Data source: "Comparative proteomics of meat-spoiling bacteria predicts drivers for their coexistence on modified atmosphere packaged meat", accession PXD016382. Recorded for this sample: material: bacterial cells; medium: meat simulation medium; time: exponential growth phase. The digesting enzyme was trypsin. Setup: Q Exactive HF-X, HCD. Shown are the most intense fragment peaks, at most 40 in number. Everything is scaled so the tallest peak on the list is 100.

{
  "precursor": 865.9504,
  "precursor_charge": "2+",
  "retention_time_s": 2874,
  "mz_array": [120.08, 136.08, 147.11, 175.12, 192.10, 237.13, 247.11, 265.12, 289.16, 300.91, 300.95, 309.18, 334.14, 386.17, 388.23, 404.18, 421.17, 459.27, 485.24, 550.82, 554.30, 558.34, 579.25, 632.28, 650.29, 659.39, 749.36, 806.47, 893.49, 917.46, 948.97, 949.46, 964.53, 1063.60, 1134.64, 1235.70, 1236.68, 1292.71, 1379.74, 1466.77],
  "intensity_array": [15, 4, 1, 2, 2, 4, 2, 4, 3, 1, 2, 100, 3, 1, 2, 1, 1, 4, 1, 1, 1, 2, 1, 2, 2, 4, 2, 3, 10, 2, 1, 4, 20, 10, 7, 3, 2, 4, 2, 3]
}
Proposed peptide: YTSSGTAVASFTVAVNR
Conf.: confident
Mods: none; Elemental formula: C75H119N21O26; Monoisotopic mass: 1729.8635 Da; Precursor error: +13.1 ppm; Intensity explained: 48%; Protein: Single-stranded DNA-binding protein (ssb, A0AAW9KC82); Residues: 19-35; Protein's organism: Carnobacterium maltaromaticum; Measured neutral mass: 1729.886 Da
Ion assignments:
120.08	imm. F
136.08	imm. Y
175.12	y1
237.13	a2
247.11	b2-18
265.12	b2
289.16	y2
334.14	b3-18
388.23	y3
421.17	b4-18
459.27	y4
558.34	y5
579.25	b6-18
650.29	b7-18
659.39	y6
749.36	b8-18
806.47	y7
893.49	y8
964.53	y9
1063.60	y10
1134.64	y11
1235.70	y12
1292.71	y13
1379.74	y14
1466.77	y15